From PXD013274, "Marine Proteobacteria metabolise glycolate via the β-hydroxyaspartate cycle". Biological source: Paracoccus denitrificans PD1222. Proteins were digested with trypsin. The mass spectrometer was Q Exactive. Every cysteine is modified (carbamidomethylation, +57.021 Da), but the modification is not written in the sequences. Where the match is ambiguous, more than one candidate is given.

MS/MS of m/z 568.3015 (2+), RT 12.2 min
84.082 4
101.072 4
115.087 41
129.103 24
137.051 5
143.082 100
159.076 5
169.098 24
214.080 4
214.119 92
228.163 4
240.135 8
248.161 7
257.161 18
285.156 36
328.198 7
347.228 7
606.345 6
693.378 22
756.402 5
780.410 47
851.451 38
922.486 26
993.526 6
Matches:
#1 AAAAASSASTVTK, probability 0.99
Mods: none
Molecular formula: C46H82N14O19
Precursor mass error: +0.3 ppm
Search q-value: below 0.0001
Protein: Phasin (Pden_0959, A1B0M6)
Protein positions: 144-156
Species: Paracoccus denitrificans
Precursor neutral mass: 1134.588 Da
Fragment assignments: y2 (248.16), y3 (347.23), y6 (606.35), y7 (693.38), y8 (780.41), y9 (851.45), y10 (922.49), y11 (993.53), b2 (143.08), b3 (214.12), b4 (285.16), y1-H2O (129.10), a2 (115.09), a4 (257.16), AS internal (159.08), K-NH3 immonium (84.08)